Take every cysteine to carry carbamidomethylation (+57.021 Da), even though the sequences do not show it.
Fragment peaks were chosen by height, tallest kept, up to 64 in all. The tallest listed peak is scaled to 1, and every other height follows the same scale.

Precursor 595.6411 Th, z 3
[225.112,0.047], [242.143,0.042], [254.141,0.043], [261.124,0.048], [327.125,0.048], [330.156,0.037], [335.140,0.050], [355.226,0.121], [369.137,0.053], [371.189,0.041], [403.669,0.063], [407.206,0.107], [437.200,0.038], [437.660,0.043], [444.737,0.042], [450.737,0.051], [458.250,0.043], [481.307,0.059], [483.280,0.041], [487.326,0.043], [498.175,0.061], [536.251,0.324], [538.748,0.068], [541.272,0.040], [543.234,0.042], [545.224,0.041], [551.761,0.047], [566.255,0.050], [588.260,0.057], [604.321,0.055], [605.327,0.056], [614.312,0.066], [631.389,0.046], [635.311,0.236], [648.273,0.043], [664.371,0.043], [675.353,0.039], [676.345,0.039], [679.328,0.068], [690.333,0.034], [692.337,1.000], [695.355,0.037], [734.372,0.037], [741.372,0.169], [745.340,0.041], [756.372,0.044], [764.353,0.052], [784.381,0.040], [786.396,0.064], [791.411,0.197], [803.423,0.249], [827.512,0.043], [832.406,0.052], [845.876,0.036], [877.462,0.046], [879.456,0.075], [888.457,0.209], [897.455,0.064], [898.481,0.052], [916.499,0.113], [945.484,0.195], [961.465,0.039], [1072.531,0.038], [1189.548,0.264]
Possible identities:
1) QLLQEEVGPVGVETMR (prob. 0.98)
PTMs: none
Formula: C76H129N21O26S
Matched intensity: 47%
Bonds covered: 8 of 15
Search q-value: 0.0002
Taxon: Mus musculus
Precursor neutral mass: 1783.901 Da
Order not shown by the fragments: Q1-E6, T14-R16
Peak identities: int LQE (371.189) | y3 (407.206) | y8^2 (444.737) | y4 (536.251) | y5 (635.311) | y6 (692.337) | b6 (741.372) | y7 (791.411) | b8-18 (879.456) | y8 (888.457) | b8 (897.455) | y9 (945.484)

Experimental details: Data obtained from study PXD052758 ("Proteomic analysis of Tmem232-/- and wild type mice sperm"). The sample comes from Mus musculus. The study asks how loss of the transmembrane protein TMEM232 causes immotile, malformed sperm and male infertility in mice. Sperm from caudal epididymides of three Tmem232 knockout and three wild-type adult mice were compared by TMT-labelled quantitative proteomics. The sample: material: sperm from caudal epididymis; time: 8 weeks old; multiplexed genotypes: Tmem232 knockout and wild type. Enzyme used for proteolysis: trypsin. Instrument of acquisition: timsTOF Pro. Where isotope peaks gave a fragment's charge, it was converted to its singly charged m/z.